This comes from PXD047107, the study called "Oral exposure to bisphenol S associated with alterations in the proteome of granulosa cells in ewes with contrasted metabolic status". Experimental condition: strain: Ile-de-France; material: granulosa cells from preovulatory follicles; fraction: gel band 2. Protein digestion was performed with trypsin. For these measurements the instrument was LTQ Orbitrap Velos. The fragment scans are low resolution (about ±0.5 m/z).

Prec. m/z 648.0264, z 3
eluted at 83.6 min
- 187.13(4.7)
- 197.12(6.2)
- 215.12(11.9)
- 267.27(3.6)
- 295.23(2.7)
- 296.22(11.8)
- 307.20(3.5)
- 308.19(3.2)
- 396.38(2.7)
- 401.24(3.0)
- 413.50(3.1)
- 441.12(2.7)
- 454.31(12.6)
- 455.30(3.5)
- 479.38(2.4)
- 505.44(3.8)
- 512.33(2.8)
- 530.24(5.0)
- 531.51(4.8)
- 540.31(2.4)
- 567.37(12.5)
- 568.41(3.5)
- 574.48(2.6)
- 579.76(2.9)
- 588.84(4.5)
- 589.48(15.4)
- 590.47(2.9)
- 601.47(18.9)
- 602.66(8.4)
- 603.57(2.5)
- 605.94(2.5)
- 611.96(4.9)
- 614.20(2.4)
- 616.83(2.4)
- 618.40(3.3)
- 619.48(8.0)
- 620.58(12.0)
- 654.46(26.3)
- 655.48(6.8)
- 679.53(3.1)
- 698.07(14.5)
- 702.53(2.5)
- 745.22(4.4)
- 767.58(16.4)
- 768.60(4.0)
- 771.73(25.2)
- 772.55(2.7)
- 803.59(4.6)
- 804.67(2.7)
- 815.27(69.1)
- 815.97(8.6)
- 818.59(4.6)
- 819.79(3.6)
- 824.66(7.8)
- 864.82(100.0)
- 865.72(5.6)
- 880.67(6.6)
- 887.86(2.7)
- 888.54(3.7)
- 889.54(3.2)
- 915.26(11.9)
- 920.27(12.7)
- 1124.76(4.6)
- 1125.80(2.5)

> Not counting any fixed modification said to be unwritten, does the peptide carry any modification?
Yes. Reportable: carbamidomethylation on C15.

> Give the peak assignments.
{"307.20": "y2 +C(cam)K", "454.31": "y3 +F", "567.37": "y4 +I", "654.46": "y5 +S", "767.58": "y6 +I", "880.67": "y7 +L", "1124.76": "y9 +PF", "698.07": "y11++ +NR", "771.73": "y12++ +F", "815.27": "y13++ +S", "864.82": "y14++ +V", "915.26": "y15++ +T", "215.12": "b2 +LT", "401.24": "b4 +VS", "745.22": "b13++", "296.22": "b3-H2O", "455.30": "y3 isotope", "568.41": "y4 isotope", "655.48": "y5 isotope", "768.60": "y6 isotope", "1125.80": "y9 isotope"}

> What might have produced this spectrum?
  LTVSFNRPFLISIFC(cam)K (prob. 99%)

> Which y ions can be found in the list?
y2, y3, y4, y5, y6, y7, y9, y11, y12, y13, y14 and y15.

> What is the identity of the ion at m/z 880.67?
Ion y7 is the peak at m/z 880.67: the last 7 residues (LISIFCK), charge 1+.